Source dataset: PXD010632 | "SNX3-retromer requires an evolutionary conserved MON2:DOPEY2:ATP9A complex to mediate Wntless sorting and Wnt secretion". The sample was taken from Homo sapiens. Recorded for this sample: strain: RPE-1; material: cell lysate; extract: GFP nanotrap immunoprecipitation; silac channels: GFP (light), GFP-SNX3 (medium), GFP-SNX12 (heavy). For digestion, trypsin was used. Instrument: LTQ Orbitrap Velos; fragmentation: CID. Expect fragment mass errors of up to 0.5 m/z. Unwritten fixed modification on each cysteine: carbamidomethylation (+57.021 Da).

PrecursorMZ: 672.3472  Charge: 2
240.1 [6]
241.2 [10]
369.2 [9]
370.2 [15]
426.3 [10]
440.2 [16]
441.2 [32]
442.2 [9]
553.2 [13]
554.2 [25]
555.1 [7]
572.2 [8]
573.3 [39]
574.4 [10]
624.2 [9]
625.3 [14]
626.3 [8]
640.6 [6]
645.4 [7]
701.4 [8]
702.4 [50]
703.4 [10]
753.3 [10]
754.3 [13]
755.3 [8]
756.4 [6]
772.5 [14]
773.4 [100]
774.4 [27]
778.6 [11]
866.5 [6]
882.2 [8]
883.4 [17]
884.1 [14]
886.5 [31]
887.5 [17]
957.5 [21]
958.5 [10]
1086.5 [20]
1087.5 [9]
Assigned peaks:
426.3 → y3
573.3 → y4
702.4 → y5
773.4 → y6
886.5 → y7
957.5 → y8
1086.5 → y9
240.1 → b2-H2O
369.2 → b3-H2O
370.2 → b3-NH3
440.2 → b4-H2O
441.2 → b4-NH3
553.2 → b5-H2O
554.2 → b5-NH3
624.2 → b6-H2O
625.3 → b6-NH3
753.3 → b7-H2O
754.3 → b7-NH3
442.2 → b4-NH3 13C
555.1 → b5-NH3 13C
574.4 → y4 13C
703.4 → y5 13C
774.4 → y6 13C
887.5 → y7 13C
958.5 → y8 13C
1087.5 → y9 13C
Top hit: QEEALAEFLQR[+10.0083]
Confidence in the match: high, 99%
Modified residues: a heavy SILAC label on R11
Elemental formula: C52[13C]6H92N12[15N]4O20
Calculated mass: 1342.6756 Da
Intensity explained: 80%
Bonds covered: 7 of 10
Protein match: Vacuolar protein sorting-associated protein 18 homolog (VPS18, Q9P253)
Species: Homo sapiens
Neutral mass: 1342.680 Da
Order not fixed by the main ion series: Q1-E2, L9-R11